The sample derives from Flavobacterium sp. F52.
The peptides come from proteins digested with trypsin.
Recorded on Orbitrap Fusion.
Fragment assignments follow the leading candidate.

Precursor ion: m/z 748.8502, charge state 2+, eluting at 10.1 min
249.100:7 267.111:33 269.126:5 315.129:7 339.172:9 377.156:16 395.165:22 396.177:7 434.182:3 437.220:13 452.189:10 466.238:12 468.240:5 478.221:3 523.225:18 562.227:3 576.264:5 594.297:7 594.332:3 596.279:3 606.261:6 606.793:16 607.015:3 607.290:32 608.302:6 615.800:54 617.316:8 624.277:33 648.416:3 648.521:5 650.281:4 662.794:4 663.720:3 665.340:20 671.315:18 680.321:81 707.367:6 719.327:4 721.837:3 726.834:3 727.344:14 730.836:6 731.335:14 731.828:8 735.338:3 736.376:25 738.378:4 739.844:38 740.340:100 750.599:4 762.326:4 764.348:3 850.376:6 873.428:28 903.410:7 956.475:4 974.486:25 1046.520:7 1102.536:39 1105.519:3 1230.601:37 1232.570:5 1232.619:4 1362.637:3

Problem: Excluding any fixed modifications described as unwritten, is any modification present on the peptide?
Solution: No reportable modification.

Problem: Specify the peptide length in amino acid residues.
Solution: A total of 14 residues.

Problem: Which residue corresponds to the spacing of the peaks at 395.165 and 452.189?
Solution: Difference 57.024, in line with glycine (G) (residue mass 57.021).

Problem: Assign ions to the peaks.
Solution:
m/z 466.238: y4
m/z 594.297: y5 +Q
m/z 665.340: y6 +A
m/z 736.376: y7 +A
m/z 873.428: y8 +H
m/z 437.220: y8 2+
m/z 974.486: y9 +T
m/z 1102.536: y11 +GA
m/z 1230.601: y12 +Q
m/z 615.800: y12 2+
m/z 680.321: y13 2+ +E
m/z 267.111: b2 +HE
m/z 395.165: b3 +Q
m/z 452.189: b4 +G
m/z 523.225: b5 +A
m/z 624.277: b6 +T
m/z 903.410: b9 +HAA
m/z 956.475: y9-H2O
m/z 606.793: y12-H2O 2+
m/z 607.290: y12-NH3 2+
m/z 671.315: y13-H2O 2+
m/z 249.100: b2-H2O
m/z 377.156: b3-H2O
m/z 434.182: b4-H2O
m/z 606.261: b6-H2O
m/z 596.279: a6
m/z 739.844: precursor-H2O 2+
m/z 740.340: precursor-NH3 2+
m/z 315.129: internal-EQG

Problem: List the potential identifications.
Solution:
1. HEQGATHAAQGYAR	firm

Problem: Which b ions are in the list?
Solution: b2, b3, b4, b5, b6 and b9.

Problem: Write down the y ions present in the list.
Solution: y4, y5, y6, y7, y8, y9, y11, y12 and y13.